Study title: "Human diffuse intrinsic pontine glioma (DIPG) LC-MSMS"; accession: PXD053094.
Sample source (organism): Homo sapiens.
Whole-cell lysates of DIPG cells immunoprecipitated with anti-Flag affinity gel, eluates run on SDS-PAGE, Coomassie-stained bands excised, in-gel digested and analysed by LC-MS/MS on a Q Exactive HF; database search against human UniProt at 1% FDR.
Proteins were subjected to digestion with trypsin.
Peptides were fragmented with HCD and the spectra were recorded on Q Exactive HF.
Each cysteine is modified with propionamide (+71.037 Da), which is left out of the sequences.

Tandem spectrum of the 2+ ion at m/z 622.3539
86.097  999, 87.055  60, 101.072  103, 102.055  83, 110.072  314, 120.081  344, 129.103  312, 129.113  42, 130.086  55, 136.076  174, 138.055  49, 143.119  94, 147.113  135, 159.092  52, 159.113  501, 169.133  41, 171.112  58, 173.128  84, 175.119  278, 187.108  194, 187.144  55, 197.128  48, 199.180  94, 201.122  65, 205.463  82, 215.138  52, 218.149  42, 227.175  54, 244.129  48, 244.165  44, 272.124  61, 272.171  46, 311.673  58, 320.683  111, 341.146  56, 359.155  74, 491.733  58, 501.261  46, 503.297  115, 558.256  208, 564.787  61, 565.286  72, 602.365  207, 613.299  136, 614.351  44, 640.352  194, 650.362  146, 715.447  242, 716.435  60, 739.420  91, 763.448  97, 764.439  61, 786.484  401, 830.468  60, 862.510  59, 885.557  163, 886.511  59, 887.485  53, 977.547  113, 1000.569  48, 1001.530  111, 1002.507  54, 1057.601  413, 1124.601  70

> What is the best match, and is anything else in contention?
SVGDVALSQIVR (near certain, 99%)

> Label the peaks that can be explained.
- 86.10: Imm-L/I
- 159.11: a2+
- 1057.60: y10+
- 786.48: y7+
- 175.12: y1+
- 715.45: y6+
- 602.37: y5+
- 187.11: b2+
- 885.56: y8+
- 101.07: Imm-Q
- 143.12: internal VA-CO
- 173.13: internal LS-CO
- 359.16: b4+
- 201.12: internal LS
- 272.12: internal VGD
- 171.11: internal VA
- 341.15: b4-H2O+
- 244.13: b3+
- 129.11: Imm-R

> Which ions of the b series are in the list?
b2, b3 and b4.